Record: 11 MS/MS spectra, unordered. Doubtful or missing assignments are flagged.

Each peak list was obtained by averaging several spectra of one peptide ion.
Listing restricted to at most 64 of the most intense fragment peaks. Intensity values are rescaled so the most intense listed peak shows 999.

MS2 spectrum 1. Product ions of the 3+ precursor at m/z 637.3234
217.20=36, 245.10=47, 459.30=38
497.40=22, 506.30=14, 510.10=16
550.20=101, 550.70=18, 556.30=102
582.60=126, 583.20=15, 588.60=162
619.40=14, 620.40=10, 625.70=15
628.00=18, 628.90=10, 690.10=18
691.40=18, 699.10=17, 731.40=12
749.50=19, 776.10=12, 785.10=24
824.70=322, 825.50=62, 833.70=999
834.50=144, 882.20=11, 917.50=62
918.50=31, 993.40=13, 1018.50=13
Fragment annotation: a2+ 217.20, b2+ 245.10, y8++ 459.30, b9++ 497.40, y15-H2O+++ 550.20, y15+++ 556.30, y16-H2O+++ 582.60, y16+++ 588.60, y14++ 785.10, y15-H2O++ 824.70, y15++ 833.70, y8+ 917.50, y8+ iso1 918.50, y9+ 1018.50
Peptide call: FPPGDQLHTPEANAFLR
P(correct): 0.99

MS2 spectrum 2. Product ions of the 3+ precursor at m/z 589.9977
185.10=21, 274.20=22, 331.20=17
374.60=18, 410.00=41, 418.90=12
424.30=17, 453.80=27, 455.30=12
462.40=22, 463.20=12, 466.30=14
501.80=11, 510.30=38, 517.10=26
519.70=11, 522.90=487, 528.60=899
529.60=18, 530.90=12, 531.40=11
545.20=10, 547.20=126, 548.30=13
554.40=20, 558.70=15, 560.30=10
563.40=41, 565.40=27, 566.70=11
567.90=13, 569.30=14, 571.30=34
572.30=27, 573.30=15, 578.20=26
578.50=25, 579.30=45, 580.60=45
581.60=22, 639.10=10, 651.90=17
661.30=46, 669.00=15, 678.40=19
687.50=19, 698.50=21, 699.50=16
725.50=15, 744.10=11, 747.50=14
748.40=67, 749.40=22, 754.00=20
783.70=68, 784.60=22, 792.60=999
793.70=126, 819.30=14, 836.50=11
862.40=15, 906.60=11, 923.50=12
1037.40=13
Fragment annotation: b2+ 185.10, y4++ 274.20, y8++ 453.80, y9++ 510.30, y4+ 547.20, y4+ iso1 548.30, b12++ 554.40, b6+ 579.30, y5+ 661.30, y6+ 748.40, y15++ 792.60
Peptide call: AIPLALGLLSASNPQM[Oxidation]R
P(correct): 0.99

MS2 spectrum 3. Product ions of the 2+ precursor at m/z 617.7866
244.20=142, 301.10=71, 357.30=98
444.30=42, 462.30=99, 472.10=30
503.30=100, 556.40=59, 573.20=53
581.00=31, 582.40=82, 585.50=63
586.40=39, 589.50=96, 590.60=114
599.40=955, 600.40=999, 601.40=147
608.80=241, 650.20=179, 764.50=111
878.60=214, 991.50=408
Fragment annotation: b2+ 244.20, b3+ 357.30, y4-H2O+ 444.30, y4+ 462.30, b5+ 585.50, prec-H2O++ 608.80, y6+ 650.20, y7+ 764.50, y8+ 878.60, y9+ 991.50
Peptide call: DQLNNSTSEAR
P(correct): 0.99

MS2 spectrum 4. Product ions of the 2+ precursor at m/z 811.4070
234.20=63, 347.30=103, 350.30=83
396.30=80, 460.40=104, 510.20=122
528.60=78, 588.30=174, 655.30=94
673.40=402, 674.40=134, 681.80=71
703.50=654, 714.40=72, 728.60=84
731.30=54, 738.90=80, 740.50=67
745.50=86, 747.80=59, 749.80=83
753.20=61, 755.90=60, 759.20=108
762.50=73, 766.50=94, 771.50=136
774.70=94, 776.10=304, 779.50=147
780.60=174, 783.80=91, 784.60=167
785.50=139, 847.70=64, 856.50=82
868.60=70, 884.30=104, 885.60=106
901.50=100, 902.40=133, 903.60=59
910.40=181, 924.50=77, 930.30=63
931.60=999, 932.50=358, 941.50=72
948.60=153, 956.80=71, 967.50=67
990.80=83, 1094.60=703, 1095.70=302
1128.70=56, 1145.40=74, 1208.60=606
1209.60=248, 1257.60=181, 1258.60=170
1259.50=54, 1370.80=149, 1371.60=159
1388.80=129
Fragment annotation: y2+ 234.20, y3+ 347.30, b4-H2O+ 396.30, y4+ 460.40, b5-H2O+ 510.20, y5+ 588.30, b6-H2O+ 673.40, y6+ 703.50, b8-H2O+ 901.50, b8-NH3+ 902.40, b8-NH3+ iso1 903.60, y8+ 931.60, y8+ iso1 932.50, y9+ 1094.60, y9+ iso1 1095.70, b10-NH3+ 1145.40, y10+ 1208.60, y10+ iso1 1209.60, b11-H2O+ 1257.60, b12-H2O+ 1370.80, b12-NH3+ 1371.60, b12+ 1388.80
Peptide call: ENGLNYDIDQLISK
P(correct): 0.99

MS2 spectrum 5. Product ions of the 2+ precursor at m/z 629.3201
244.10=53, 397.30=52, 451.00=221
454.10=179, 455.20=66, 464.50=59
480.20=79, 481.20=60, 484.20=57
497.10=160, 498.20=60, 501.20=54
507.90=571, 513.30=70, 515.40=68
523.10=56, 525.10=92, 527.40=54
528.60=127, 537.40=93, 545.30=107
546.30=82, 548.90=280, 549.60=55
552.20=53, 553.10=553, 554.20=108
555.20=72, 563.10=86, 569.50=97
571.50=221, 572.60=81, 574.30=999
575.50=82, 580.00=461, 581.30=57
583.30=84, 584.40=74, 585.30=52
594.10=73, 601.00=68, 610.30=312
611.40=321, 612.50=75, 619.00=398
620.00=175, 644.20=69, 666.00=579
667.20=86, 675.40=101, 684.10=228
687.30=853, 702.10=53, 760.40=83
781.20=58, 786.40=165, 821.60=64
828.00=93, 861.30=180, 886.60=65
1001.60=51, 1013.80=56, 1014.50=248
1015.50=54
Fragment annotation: b2+ 244.10, b4-H2O+ 454.10, y9++ 507.90, y5+ 574.30, y6+ 687.30, b7+ 781.20, y7+ 786.40, y9+ 1014.50, y9+ iso1 1015.50
Peptide call: ENPMVIPLC[Carbamidomethyl]GK
P(correct): 0.99

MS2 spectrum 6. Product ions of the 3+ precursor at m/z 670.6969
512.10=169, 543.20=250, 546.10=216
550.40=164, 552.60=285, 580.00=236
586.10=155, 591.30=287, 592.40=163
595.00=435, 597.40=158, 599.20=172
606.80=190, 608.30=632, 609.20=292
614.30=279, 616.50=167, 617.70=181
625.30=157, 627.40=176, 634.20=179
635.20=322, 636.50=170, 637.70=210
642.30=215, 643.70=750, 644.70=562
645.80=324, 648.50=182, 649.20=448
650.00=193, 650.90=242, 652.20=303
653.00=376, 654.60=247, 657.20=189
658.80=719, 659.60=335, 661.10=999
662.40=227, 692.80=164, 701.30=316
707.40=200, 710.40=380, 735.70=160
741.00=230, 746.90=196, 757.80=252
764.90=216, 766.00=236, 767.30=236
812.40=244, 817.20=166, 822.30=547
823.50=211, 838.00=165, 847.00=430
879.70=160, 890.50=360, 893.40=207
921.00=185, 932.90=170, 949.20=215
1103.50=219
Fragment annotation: y10++ 552.60, b5+ 591.30, b11++ 595.00, y5+ 608.30, y5+ iso1 609.20, y11++ 616.50, y13++ 710.40, y7+ 822.30, y15++ 847.00, y8+ 893.40, y17++ 949.20, y10+ 1103.50
Peptide call: IGFC[Carbamidomethyl]LTSKPIATIM[Oxidation]NSLK
P(correct): 0.99

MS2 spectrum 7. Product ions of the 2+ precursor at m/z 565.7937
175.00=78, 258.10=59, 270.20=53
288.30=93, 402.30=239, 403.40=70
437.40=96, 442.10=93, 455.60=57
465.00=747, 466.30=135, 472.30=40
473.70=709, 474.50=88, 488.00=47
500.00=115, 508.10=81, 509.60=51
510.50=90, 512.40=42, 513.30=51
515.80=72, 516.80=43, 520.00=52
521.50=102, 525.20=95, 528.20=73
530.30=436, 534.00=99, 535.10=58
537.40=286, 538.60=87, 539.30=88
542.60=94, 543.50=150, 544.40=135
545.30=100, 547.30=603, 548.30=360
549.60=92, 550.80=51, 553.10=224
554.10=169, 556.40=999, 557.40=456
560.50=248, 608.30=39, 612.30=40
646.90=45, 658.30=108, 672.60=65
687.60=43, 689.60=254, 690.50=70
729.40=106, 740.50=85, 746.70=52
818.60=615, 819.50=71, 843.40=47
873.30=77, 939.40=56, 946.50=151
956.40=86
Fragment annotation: y2+ 288.30, y3+ 402.30, y3+ iso1 403.40, b4+ 442.10, y8-H2O++ 465.00, y8++ or y4+ 473.70, y9++ 530.30, prec-H2O++ 556.40, y5+ 560.50, b6+ 658.30, y6+ 689.60, y6+ iso1 690.50, b7+ 729.40, y7+ 818.60, y7+ iso1 819.50, b8+ 843.40, y8+ 946.50, b9+ 956.40
Peptide call: ALQEESANLR
P(correct): 0.99

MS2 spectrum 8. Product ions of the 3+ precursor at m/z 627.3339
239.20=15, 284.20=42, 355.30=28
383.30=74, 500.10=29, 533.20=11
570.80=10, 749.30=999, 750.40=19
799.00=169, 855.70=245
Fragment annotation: b3+ 284.20, a4+ 355.30, b4+ 383.30, y13+++ 500.10, y13++ 749.30, y14++ 799.00, y15++ 855.70
Peptide call: GLLVPSSTTDNELQHLR
P(correct): 0.60

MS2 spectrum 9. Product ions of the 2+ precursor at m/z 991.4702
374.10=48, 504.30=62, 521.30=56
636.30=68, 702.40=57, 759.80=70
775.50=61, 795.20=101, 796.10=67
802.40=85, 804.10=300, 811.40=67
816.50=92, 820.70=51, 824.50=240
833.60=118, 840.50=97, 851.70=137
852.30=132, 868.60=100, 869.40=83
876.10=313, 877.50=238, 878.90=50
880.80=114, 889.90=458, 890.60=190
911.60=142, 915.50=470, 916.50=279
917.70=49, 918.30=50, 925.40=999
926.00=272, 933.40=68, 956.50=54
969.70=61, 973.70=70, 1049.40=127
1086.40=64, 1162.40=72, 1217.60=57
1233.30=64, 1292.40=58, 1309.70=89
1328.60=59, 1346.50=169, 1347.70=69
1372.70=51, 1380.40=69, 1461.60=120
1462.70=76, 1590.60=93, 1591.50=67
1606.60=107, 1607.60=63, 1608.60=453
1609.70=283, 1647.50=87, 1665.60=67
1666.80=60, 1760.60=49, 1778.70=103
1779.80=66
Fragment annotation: y4+ 374.10, y5+ 521.30, y6+ 636.30, b7-H2O+ 802.40, y14++ 804.10, y15++ 877.50, b15++ 889.90, b16++ 925.40, b8+ 933.40, y9+ 1049.40, y10+ 1162.40, b10+ 1217.60, y11-NH3+ 1292.40, y11+ 1309.70, b11-H2O+ 1328.60, b11+ 1346.50, b11+ iso1 1347.70, y12+ 1380.40, b12+ 1461.60, b12+ iso1 1462.70, b13-H2O+ 1590.60, b13-H2O+ iso1 1591.50, y14+ 1606.60, y14+ iso1 1607.60, b13+ 1608.60, b13+ iso1 1609.70, b14+ 1665.60, b15-H2O+ 1760.60, b15+ 1778.70, b15+ iso1 1779.80
Peptide call: EVFPEAFIHFEDFGLAN
P(correct): 0.99

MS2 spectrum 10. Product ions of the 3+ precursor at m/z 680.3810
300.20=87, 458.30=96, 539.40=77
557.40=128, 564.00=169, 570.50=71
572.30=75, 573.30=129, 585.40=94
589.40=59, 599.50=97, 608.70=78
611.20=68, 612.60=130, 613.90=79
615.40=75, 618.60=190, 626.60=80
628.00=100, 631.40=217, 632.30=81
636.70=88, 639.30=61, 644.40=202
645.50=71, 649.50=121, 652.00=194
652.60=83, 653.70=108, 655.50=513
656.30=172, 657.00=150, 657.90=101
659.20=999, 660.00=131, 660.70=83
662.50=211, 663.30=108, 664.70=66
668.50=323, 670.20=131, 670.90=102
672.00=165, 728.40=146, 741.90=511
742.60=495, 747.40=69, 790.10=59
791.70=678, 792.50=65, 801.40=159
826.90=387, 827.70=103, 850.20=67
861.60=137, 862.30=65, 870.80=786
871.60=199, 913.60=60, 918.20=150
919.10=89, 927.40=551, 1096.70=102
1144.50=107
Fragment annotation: b3+ 300.20, b5+ 458.30, b6-H2O+ 539.40, b6+ 557.40, y17+++ 618.60, y6-NH3+ 644.40, y6-NH3+ iso1 645.50, y13++ 741.90, b15++ 790.10, y14++ 791.70, y15++ 826.90, y16++ 870.80, y17-H2O++ 918.20, y17++ 927.40
Peptide call: GELSAVPLFITHITVQASR
P(correct): 0.90

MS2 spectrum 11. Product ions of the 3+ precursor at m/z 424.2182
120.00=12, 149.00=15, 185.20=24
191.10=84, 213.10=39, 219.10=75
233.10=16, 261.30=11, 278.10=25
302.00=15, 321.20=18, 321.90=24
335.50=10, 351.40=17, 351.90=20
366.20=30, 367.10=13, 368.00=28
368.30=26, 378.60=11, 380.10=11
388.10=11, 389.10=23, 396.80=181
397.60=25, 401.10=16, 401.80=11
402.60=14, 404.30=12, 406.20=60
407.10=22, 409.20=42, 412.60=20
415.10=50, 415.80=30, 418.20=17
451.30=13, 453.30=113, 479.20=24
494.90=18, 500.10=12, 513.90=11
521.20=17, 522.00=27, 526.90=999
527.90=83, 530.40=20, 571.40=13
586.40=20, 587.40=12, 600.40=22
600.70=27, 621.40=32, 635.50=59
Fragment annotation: a2+ 191.10, b2+ 219.10, b3+ 366.20, y5++ 368.30, y6++ 396.80, y7++ 453.30, b4+ 479.20, y8++ 526.90, y9++ 600.40
Peptide call: AFFLGYM[Oxidation]IHR
P(correct): 0.99

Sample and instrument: The sample was prepared from Schizosaccharomyces pombe. Fragmentation used: CID. Low-resolution MS/MS; allow 0.5 m/z on fragment masses.